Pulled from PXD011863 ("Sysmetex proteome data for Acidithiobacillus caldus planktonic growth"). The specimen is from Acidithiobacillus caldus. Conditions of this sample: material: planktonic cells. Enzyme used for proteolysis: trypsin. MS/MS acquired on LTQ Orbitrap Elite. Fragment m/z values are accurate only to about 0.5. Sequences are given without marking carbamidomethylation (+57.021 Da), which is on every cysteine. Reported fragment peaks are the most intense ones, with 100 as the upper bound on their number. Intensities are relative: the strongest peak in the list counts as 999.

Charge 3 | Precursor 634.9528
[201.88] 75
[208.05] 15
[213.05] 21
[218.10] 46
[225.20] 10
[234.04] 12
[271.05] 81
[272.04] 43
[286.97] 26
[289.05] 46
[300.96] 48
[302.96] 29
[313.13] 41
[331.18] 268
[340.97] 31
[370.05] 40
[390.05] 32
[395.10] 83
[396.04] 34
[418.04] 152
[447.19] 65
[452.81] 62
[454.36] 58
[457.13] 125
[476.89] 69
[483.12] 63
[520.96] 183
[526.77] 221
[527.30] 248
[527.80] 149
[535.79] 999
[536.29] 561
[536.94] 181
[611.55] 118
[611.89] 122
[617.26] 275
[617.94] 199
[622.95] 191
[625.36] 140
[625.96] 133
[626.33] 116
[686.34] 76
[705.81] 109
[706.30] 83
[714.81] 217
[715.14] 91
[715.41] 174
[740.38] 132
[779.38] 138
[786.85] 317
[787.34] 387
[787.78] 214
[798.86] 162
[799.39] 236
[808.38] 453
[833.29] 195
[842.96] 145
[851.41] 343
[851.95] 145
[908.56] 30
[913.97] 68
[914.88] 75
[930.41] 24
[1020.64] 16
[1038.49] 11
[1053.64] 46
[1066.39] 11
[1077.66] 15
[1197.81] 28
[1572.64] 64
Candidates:
1) SNSGEGGEDPARYHDRR - 99%
Modified residues: none | Formula: C75H115N29O30 | Backbone bonds with an ion: 9 of 16 | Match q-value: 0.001
Annotated peaks: 331.18 = y2, 535.79 = y8(2+), 686.34 = y11(2+), 714.81 = y12(2+), 779.38 = y13(2+), 851.41 = y15(2+), 908.56 = y16(2+), 289.05 = b3, 833.29 = b9, 930.41 = b10, 1572.64 = b15, 786.85 = b15(2+), 313.13 = y2-H2O, 526.77 = y8-H2O(2+), 705.81 = y12-H2O(2+), 798.86 = y14-H2O(2+), 271.05 = b3-H2O, 447.19 = a5, 457.13 = b5-H2O or b10-H2O(2+)